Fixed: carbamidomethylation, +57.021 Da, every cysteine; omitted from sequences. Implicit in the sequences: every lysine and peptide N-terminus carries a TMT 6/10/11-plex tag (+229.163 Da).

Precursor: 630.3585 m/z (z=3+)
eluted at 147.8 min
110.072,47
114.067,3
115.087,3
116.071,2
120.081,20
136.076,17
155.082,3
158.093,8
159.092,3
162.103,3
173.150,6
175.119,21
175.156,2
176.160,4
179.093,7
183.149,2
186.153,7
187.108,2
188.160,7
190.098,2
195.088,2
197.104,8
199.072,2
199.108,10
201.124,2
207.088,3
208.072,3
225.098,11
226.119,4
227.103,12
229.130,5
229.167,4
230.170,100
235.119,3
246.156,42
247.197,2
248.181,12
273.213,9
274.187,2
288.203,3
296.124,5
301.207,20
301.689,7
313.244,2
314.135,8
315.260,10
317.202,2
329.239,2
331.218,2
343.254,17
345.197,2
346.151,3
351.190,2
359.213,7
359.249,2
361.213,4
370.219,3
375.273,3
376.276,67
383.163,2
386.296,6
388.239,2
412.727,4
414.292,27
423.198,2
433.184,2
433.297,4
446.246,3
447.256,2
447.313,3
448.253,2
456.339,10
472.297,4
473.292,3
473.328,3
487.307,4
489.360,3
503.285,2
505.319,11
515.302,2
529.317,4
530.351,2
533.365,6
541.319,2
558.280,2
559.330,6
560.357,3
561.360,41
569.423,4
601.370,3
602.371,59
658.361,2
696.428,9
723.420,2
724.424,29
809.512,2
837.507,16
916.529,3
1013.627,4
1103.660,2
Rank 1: ALFYIPESHPEK [0.99]
PTMs: only the fixed ones | Formula: C84[13C]8H139N17[15N]2O23 | Calculated monoisotopic mass: 1888.0500 Da | Precursor error: +1.9 ppm
Peak assignments:
110.072  imm H
120.081  imm F
136.076  imm Y
197.104  internal SH-CO
199.108  internal PE-CO
207.088  internal SH-H2O
225.098  internal SH
227.103  internal PE
230.170  intact tag
235.119  internal HP
273.213  a1
296.124  internal PES-H2O
301.207  b1
301.689  y3++
314.135  internal PES
359.249  y1-NH3
361.213  y4-H2O++
370.219  y4++
376.276  y1
386.296  a2
414.292  b2
487.307  y2-H2O
505.319  y2
533.365  a3
561.360  b3
602.371  y3
696.428  a4
724.424  b4
809.512  a5
837.507  b5

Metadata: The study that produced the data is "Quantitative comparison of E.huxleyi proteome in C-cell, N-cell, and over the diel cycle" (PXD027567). Sample source (organism): Emiliania huxleyi. Protease used: trypsin. Peptides were fragmented with HCD and the spectra were recorded on Q Exactive HF.